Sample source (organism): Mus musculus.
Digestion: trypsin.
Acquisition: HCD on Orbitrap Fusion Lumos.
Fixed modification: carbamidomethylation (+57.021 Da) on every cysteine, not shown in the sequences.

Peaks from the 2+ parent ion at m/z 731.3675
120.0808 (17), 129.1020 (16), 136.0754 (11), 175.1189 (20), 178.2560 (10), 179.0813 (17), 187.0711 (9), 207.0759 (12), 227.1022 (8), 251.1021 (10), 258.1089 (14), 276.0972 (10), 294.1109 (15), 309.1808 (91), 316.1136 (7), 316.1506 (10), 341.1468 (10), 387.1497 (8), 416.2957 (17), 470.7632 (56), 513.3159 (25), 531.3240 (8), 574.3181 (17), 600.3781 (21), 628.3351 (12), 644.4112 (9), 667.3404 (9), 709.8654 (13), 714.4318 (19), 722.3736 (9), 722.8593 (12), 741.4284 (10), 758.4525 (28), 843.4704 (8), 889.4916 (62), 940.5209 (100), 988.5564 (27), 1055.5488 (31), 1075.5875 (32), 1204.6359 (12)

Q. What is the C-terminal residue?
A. R, that is, arginine.

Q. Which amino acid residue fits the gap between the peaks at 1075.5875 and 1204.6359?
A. A gap of 129.0484 fits glutamate (E), residue mass 129.0426.

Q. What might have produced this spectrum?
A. AGEESVMNLDKLR
Confidence in the match: secure
Other possibilities: none found

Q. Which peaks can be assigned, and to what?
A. 175.1189 = y1, 416.2957 = y3, 531.3240 = y4, 644.4112 = y5, 758.4525 = y6, 889.4916 = y7, 988.5564 = y8, 1075.5875 = y9, 1204.6359 = y10, 667.3404 = y11^2, 258.1089 = b3, 387.1497 = b4, 513.3159 = y4-H2O, 741.4284 = y6-NH3, 722.3736 = prec-H2O^2, 722.8593 = prec-NH3^2, 316.1136 = internal GEE, 316.1506 = internal ESV

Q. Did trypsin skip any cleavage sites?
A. n = 1; after K11.

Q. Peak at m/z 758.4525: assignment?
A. The peak at m/z 758.4525 is assigned to y6, which represents the last 6 residues (NLDKLR), charge 1+.

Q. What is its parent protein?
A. Succinate dehydrogenase [ubiquinone] flavoprotein subunit, mitochondrial (Sdha, Q8K2B3), residues 488 to 500.

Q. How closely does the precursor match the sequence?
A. The calculated m/z equals 731.3719; accordingly, the error equals -6.1 ppm.